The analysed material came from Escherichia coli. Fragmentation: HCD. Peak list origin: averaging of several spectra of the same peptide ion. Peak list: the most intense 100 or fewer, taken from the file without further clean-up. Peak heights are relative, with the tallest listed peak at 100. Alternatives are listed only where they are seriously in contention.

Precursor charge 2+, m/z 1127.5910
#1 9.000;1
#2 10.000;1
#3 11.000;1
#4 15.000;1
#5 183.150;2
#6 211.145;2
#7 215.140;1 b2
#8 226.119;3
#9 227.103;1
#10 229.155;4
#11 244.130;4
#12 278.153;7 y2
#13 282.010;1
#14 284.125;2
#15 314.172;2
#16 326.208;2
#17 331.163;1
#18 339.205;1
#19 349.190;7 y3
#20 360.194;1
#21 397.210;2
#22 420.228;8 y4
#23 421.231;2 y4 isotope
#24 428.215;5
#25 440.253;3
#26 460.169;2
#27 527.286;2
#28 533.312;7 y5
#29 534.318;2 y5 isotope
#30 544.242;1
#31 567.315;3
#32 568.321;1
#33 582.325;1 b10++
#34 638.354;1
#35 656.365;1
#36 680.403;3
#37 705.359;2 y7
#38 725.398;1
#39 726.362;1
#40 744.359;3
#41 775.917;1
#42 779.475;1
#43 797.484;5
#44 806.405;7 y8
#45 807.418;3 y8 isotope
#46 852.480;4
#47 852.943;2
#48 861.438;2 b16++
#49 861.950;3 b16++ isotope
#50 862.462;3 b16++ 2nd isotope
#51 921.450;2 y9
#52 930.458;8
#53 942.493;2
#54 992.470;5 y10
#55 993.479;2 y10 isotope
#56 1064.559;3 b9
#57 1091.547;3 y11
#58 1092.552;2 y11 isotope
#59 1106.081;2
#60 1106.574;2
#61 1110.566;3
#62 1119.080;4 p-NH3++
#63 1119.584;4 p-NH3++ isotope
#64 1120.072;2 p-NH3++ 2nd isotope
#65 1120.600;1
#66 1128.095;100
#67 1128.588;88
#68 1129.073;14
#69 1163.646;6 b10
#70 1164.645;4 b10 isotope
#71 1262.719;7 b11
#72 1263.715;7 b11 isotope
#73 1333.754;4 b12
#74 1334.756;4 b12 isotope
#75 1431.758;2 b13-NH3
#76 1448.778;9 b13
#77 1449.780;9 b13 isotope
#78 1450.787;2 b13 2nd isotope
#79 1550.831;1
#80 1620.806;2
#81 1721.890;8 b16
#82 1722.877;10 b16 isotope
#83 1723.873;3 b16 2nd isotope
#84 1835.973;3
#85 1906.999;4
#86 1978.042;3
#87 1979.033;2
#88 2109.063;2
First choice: LTSLRQYTTVVADTGDIAAMK (secure, 99%)
Modified residues: none; Molecular formula: C97H164N26O33S; Matched intensity: 34%; Cleavages seen: 11 of 20